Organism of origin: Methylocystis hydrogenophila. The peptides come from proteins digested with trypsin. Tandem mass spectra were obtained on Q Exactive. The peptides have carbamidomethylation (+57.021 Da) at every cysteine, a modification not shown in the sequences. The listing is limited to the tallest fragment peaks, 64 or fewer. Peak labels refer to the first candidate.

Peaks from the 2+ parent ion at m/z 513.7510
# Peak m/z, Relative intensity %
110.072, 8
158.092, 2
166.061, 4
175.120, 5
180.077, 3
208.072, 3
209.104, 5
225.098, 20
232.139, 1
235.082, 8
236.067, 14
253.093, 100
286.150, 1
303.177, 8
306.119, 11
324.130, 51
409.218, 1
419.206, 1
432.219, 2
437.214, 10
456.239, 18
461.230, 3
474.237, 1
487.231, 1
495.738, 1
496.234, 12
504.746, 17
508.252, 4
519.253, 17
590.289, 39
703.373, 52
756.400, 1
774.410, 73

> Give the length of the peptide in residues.
A total of 10 residues.

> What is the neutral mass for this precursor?
1025.487 Da, i.e. (m/z − 1.00728) × 2.

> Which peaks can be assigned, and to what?
110.07 (immonium H); 158.09 (y1-NH3); 175.12 (y1); 209.10 (int. HA); 225.10 (a2); 232.14 (y2); 235.08 (b2-H2O); 253.09 (b2); 286.15 (y3-NH3); 303.18 (y3); 306.12 (b3-H2O); 324.13 (b3); 409.22 (a4); 419.21 (b4-H2O); 432.22 (y4); 437.21 (b4); 456.24 (y9 2+); 504.75 (parent-H2O 2+); 508.25 (b5); 519.25 (y5); 590.29 (y6); 703.37 (y7); 756.40 (y8-H2O); 774.41 (y8)

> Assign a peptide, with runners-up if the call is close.
DHALASEAGR
P(correct): 0.99